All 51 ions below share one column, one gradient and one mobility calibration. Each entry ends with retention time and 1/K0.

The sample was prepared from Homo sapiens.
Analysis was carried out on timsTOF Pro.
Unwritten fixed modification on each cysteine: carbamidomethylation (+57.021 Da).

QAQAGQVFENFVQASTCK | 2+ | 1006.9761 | 69.1 min | 1.186
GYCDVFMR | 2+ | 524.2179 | 49.1 min | 0.860
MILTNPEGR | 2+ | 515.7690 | 37.4 min | 0.872
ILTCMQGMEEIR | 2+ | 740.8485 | 56.9 min | 1.020
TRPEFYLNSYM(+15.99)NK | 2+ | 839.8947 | 42.4 min | 1.067
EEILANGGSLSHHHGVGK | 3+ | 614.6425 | 25.7 min | 0.864
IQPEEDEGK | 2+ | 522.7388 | 15.9 min | 0.858
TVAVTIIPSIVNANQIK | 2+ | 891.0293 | 80.9 min | 1.117
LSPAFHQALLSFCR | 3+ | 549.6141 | 64.0 min | 0.783
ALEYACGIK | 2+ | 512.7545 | 36.8 min | 0.873
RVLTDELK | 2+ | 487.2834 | 27.3 min | 0.860
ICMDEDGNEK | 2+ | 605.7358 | 22.9 min | 0.895
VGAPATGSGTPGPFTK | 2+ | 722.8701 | 39.2 min | 0.992
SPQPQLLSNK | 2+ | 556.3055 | 31.7 min | 0.884
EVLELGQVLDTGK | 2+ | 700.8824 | 69.9 min | 0.999
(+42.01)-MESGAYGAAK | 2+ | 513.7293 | 36.1 min | 0.887
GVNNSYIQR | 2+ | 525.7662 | 24.3 min | 0.852
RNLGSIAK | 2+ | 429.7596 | 11.6 min | 0.795
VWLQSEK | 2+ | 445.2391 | 30.3 min | 0.822
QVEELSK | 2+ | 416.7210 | 15.7 min | 0.822
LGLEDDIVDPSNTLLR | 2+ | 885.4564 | 82.5 min | 1.109
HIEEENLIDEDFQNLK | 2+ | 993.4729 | 65.2 min | 1.170
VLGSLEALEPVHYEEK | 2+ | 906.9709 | 63.7 min | 1.222
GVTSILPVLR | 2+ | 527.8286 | 70.8 min | 0.862
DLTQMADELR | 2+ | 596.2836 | 63.2 min | 0.904
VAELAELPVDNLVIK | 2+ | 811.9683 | 84.6 min | 1.062
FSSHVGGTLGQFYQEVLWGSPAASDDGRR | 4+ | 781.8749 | 80.1 min | 0.981
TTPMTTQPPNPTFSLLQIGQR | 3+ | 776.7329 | 81.8 min | 0.923
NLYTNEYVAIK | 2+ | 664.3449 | 52.3 min | 1.001
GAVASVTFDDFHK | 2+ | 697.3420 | 47.9 min | 1.017
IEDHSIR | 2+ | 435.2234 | 9.2 min | 0.805
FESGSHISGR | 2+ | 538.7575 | 14.8 min | 0.872
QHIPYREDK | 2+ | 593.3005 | 12.3 min | 0.893
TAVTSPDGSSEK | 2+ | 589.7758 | 16.5 min | 0.872
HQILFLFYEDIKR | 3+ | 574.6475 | 71.5 min | 0.879
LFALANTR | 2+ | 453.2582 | 44.7 min | 0.815
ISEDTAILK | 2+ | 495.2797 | 38.8 min | 0.827
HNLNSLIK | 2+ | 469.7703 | 27.4 min | 0.850
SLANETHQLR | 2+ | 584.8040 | 22.2 min | 0.912
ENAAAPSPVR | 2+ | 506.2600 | 21.7 min | 0.828
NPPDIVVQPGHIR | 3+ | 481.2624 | 42.5 min | 0.817
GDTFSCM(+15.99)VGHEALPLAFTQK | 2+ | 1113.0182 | 66.2 min | 1.260
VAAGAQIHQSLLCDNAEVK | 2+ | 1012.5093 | 44.6 min | 1.258
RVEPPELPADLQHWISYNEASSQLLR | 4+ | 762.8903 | 88.3 min | 0.865
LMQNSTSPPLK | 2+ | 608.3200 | 32.9 min | 0.928
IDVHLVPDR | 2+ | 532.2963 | 42.8 min | 0.891
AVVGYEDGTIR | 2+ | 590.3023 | 38.7 min | 0.896
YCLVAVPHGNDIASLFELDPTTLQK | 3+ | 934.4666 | 96.8 min | 1.027
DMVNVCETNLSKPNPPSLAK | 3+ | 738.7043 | 55.0 min | 0.944
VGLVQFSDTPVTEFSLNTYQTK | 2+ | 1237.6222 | 88.6 min | 1.317
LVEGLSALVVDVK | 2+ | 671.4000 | 77.7 min | 1.035